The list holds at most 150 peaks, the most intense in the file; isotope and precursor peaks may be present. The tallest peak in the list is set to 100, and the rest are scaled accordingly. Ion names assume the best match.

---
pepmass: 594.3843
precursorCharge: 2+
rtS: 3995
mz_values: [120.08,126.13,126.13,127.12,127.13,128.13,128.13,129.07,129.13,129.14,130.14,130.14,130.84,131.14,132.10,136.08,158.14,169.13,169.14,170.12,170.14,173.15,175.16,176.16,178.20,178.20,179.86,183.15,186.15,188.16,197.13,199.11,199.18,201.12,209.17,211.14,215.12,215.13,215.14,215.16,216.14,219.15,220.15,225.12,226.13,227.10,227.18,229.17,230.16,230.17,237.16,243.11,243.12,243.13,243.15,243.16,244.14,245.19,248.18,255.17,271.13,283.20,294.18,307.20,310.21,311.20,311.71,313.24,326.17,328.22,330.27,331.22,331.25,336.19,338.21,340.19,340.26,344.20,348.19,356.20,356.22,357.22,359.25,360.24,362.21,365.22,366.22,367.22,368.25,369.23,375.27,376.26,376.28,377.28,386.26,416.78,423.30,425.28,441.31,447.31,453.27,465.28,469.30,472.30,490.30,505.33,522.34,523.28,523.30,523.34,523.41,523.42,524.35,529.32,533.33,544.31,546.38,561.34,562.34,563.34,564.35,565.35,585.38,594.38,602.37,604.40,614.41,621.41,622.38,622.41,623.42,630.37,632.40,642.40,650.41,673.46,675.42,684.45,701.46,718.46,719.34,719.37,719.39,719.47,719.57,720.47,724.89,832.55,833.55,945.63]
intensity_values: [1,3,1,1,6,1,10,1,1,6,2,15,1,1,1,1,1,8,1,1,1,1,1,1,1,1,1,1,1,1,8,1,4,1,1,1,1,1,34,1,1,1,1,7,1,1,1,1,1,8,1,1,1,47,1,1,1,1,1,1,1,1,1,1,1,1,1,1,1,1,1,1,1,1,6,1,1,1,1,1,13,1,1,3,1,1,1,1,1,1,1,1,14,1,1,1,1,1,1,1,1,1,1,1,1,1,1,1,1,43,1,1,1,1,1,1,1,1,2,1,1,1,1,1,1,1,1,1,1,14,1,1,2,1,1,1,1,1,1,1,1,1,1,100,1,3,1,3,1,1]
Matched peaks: 719.47 y(4), 243.13 b(2), 523.34 y(2), 215.14 a(2), 130.14 reporter, 376.28 y(1), 622.41 y(3), 356.22 b(3), 128.13 reporter, 230.17 tag ion, 197.13 internal PV, 169.13 internal PV-CO, 225.12 b(2)-H2O, 129.14 reporter, 338.21 b(3)-H2O, 127.13 reporter, 199.18 internal IL-CO, 832.55 y(5), 126.13 reporter, 720.47 y(4) M+1, 360.24 y(4) 2+, 130.14 reporter, 227.18 internal IL, 701.46 y(4)-H2O, 310.21 internal IPV, 131.14 reporter, 945.63 y(6), 524.35 y(2) M+1, 344.20 internal PVF, 120.08 Imm-F, 244.14 b(2) M+1, 128.13 reporter, 129.13 reporter, 127.12 reporter, 441.31 a(4), 216.14 a(2) M+1, 469.30 b(4), 211.14 internal IP, 359.25 y(1)-NH3, 585.38 prec-H2O 2+, 183.15 internal IP-CO, 623.42 y(3) M+1, 505.33 y(2)-H2O, 423.30 internal LIPV, 604.40 y(3)-H2O, 377.28 y(1) M+1, 328.22 a(3), 833.55 y(5) M+1, 226.13 b(2)-H2O M+1, 357.22 b(3) M+1, 340.26 internal ILI, 170.14 internal PV-CO M+1, 416.78 y(5) 2+, 126.13 reporter
First choice: EILIPVFK[+229.1629]
Reliability: confident
Modifications: a TMT 6/10/11-plex tag on K8; Molecular formula: C56[13C]4H99N10[15N]O13; Calculated monoisotopic mass: 1186.7528 Da; Bonds covered: 6 of 7; Source protein: ATP-citrate synthase (Acly, Q91V92); Species: Mus musculus; Observed mass: 1186.754 Da

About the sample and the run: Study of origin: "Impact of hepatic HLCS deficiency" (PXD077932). This one is from Mus musculus. Experimental condition: run type: fraction series; material: liver; genotype: Hlcs floxed; time: 24 h fasted; tmt mix: eGFP-injected control and iCre-injected Hlcs liver knockout; fraction: 6. Proteins were subjected to digestion with trypsin. Run on Orbitrap Fusion Lumos, fragmented with HCD.